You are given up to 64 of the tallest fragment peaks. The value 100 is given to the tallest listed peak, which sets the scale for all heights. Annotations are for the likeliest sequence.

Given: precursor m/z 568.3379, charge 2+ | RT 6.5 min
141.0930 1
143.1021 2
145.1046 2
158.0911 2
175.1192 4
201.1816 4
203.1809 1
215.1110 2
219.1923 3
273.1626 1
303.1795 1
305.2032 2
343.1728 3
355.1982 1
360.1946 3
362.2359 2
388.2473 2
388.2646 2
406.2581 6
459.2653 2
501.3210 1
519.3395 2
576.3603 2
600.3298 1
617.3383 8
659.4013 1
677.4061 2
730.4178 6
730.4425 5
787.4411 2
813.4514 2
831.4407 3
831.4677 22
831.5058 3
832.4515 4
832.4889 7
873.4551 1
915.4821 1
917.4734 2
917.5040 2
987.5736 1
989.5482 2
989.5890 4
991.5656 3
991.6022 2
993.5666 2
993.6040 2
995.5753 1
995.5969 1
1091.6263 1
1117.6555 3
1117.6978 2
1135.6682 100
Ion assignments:
y1-NH3: 158.09
y1: 175.12
y2-NH3: 215.11
y3: 303.18
y4-NH3: 343.17
y4: 360.19
b1: 406.26
y5: 459.27
b2: 519.34
b3: 576.36
y7: 617.34
b4-H2O: 659.40
b4: 677.41
y8: 730.42
prec: 1135.67
Best candidate: [iTRAQ8plex]-TIGTVGAGR
Estimated confidence: high
Lower-ranked matches: none close
Mods: an iTRAQ 8-plex tag on the N-terminus | Formula: C41[13C]7H86N15[15N]O15 | Calculated mass: 1134.6664 Da | Bonds covered: 7 of 8 | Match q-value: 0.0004

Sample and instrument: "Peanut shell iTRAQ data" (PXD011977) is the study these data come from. Sampled organism(s): Arachis hypogaea. Recorded for this sample: run type: fraction series; material: shell; extract: high-pH reversed-phase peptide fraction; itraq channels: mixed treatment conditions. Digestion: trypsin. Instrument of acquisition: TripleTOF 5600.